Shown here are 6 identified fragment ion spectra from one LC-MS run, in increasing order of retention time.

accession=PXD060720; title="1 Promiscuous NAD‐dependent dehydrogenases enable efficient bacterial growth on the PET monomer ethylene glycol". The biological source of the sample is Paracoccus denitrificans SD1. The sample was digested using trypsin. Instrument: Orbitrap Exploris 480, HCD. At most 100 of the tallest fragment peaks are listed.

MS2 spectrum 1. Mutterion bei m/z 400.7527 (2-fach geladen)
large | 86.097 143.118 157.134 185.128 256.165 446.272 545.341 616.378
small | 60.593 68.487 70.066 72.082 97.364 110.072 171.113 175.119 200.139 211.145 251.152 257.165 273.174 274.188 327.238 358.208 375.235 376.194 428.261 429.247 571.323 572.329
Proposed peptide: ALAVATVR (0.99)
Taxon: Paracoccus denitrificans
Identified fragments:
72.082	Imm-V
86.097	Imm-L/I
143.118	int. AV-CO
157.134	a2
171.113	int. AV
175.119	y1
185.128	b2
256.165	b3
273.174	y5++
274.188	y2
358.208	y3-NH3
375.235	y3
428.261	y4-H2O
429.247	y4-NH3
446.272	y4
545.341	y5
616.378	y6

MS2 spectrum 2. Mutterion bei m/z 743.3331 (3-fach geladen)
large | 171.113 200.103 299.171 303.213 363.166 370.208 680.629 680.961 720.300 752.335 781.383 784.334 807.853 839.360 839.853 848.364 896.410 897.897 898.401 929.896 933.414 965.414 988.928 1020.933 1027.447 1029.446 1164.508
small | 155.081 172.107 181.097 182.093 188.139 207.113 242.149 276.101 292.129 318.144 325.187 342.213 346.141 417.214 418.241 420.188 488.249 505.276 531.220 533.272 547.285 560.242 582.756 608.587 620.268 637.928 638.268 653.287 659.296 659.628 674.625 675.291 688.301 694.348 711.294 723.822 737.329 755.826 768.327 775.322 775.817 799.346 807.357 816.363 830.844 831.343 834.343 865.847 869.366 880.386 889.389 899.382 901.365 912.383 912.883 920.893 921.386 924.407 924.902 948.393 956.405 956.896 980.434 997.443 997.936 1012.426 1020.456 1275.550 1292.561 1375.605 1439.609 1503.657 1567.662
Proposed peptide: GIQAYQGAM(+15.99)QHMDSFEDRK (0.99)
Taxon: Paracoccus denitrificans
Identified fragments:
171.113	b2
172.107	int. QA-CO
200.103	int. QA
242.149	int. IQ
276.101	int. M(+15.99)Q
292.129	int. YQ
299.171	b3
303.213	y2
342.213	a4
363.166	int. QAY
370.208	b4
418.241	y3
420.188	int. AYQG
505.276	a5
533.272	b5
547.285	y4
582.756	y9++
638.268	y10-NH3++
688.301	y11-CH4SO++
694.348	y5
711.294	y11-H2O++
720.300	y11++
723.822	y12-CH4SO++
737.329	precursor-H2O+++
752.335	y13-CH4SO++
755.826	y12++
775.322	y13-H2O++
775.817	y13-NH3++
781.383	y6
784.334	y13++
816.363	y14-CH4SO++
839.360	y14-H2O++
839.853	y14-NH3++
848.364	y14++
896.410	y7
897.897	y15-CH4SO++
898.401	y15-CH4SO++ M+1
920.893	y15-H2O++
921.386	y15-NH3++
929.896	y15++
933.414	y16-CH4SO++
956.405	y16-H2O++
956.896	y16-NH3++
965.414	y16++
997.443	y17-CH4SO++
1020.933	y17-NH3++
1027.447	y8
1029.446	y17++
1164.508	y9
1275.550	y10-NH3
1292.561	y10
1375.605	y11-CH4SO
1439.609	y11
1503.657	y13-CH4SO
1567.662	y13

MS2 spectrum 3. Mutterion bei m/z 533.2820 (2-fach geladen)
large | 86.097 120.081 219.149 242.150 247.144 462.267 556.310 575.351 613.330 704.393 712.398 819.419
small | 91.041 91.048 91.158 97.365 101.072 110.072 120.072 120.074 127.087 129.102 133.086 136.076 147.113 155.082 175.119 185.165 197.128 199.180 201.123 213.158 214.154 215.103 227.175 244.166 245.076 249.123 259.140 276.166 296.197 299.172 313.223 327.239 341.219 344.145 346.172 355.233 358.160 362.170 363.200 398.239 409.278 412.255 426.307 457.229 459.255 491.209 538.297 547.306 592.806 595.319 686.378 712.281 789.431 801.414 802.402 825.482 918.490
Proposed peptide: FVDELVSTR (0.99)
Taxon: Paracoccus denitrificans
Identified fragments:
86.097	Imm-L/I
120.081	Imm-F
175.119	y1
185.165	int. LV-CO
213.158	int. LV
215.103	int. VD
219.149	a2
245.076	int. DE
247.144	b2
259.140	y2-NH3
276.166	y2
344.145	int. VDE
346.172	y3-NH3
358.160	int. DEL
362.170	b3
363.200	y3
457.229	int. VDEL
462.267	y4
491.209	b4
575.351	y5
686.378	y6-H2O
704.393	y6
801.414	y7-H2O
819.419	y7
918.490	y8
Apparently also in the isolation window: GALLVGPPGTGK, 2+, precursor 533.82. Ions: y1 147.113, b3 242.150, b4 355.233, y5 459.255, y6 556.310, y7 613.330, y8 712.398, y9 825.482

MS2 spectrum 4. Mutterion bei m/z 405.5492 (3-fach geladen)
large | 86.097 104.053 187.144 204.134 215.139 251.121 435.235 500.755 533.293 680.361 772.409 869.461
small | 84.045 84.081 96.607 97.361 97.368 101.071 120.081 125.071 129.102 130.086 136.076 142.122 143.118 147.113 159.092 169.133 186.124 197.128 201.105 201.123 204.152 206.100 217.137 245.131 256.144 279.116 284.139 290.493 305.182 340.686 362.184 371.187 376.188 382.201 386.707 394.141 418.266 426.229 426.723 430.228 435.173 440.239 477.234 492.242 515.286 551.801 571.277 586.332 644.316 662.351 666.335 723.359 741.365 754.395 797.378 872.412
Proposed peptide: TLMPWRPEGK (0.99)
Taxon: Paracoccus denitrificans
Identified fragments:
84.045	Imm-E-H2O
84.081	Imm-K-NH3
86.097	Imm-L/I
104.053	Imm-M
129.102	y1-H2O
130.086	y1-NH3
147.113	y1
159.092	Imm-W
186.124	y2-H2O
187.144	a2
197.128	b2-H2O
204.134	y2
215.139	b2
217.137	int. LM-CO
245.131	int. LM
256.144	int. PW-CO
284.139	int. PW
290.493	y7+++
386.707	y6++
426.229	y7-H2O++
426.723	y7-NH3++
430.228	y4
435.235	y7++
440.239	int. PWR
492.242	y8-NH3++
500.755	y8++
571.277	int. MPWR
586.332	y5
666.335	int. PWRPE
723.359	int. PWRPEG
754.395	y6-H2O
772.409	y6
869.461	y7
Apparently also in the isolation window: MFDLTGK, 2+, precursor 406.20. Ions: b2 279.116, y3 305.182, b3 394.141, y4 418.266, y5 533.293, y6 680.361

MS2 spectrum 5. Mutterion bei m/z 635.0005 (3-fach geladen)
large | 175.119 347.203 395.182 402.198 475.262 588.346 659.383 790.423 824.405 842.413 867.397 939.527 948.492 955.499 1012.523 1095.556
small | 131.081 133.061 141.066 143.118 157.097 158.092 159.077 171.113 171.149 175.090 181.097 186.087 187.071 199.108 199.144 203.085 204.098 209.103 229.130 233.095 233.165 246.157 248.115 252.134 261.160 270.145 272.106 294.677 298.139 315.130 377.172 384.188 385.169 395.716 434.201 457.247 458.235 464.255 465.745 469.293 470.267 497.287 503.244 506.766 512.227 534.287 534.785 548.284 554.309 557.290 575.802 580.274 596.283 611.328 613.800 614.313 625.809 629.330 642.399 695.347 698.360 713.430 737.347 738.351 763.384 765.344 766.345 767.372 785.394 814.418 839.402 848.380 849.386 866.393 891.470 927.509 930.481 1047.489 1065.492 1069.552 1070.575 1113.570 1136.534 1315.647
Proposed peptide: FLVHGGSSGIGTMAIQTAR (0.99)
Taxon: Paracoccus denitrificans
Identified fragments:
131.081	int. GT-CO
141.066	int. GT-H2O
143.118	int. GI-CO
158.092	y1-NH3
159.077	int. GT
171.113	int. GI
175.090	int. MA-CO
175.119	y1
203.085	int. MA
229.130	y2-NH3
233.095	int. TM
233.165	a2
246.157	y2
261.160	b2
294.677	y5++
347.203	y3
395.716	y7++
457.247	y4-H2O
458.235	y4-NH3
465.745	y9-H2O++
469.293	a4
475.262	y4
497.287	b4
506.766	b11++
548.284	b12-H2O++
554.309	b5
557.290	b12++
588.346	y5
611.328	b6
613.800	b13-H2O++
629.330	precursor-NH3+++
659.383	y6
695.347	y15-NH3++
698.360	b7
763.384	y16-H2O++
785.394	b8
790.423	y7
814.418	a9
824.405	b9-H2O
842.413	b9
891.470	y8
927.509	a10
930.481	y9-H2O
948.492	y9
955.499	b10
1012.523	b11
1095.556	b12-H2O
1113.570	b12
1315.647	b14

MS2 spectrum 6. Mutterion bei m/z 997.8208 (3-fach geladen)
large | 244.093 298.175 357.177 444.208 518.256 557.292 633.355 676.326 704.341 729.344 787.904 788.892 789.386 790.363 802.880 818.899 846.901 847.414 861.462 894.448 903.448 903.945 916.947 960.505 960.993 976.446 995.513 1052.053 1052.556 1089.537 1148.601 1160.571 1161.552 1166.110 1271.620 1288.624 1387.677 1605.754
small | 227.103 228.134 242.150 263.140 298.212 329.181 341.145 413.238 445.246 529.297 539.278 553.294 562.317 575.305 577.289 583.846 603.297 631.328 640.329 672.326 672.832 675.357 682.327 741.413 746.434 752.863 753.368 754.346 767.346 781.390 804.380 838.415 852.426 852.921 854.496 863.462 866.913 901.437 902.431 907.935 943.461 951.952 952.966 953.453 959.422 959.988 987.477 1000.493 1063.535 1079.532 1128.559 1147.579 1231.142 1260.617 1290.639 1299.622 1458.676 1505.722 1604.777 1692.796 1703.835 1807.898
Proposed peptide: TPVFMQPHYLENFVQAIWNGTGGAEGK (0.99)
Taxon: Paracoccus denitrificans
Identified fragments:
298.175	b3
357.177	int. LEN
444.208	y5-NH3
445.246	b4
518.256	y6
603.297	int. PVFMQ
672.326	b11++
672.832	b11++ M+1
676.326	y8
704.341	b6
729.344	b12++
754.346	int. PHYLEN
790.363	y9
802.880	b13++
852.426	b14++
852.921	b14++ M+1
907.935	b15-NH3++
943.461	b16-NH3++
951.952	b16++
959.422	y10-NH3
976.446	y10
1089.537	y11
1160.571	y12
1271.620	y13-NH3
1288.624	y13
1387.677	y14
1604.777	b13
1703.835	b14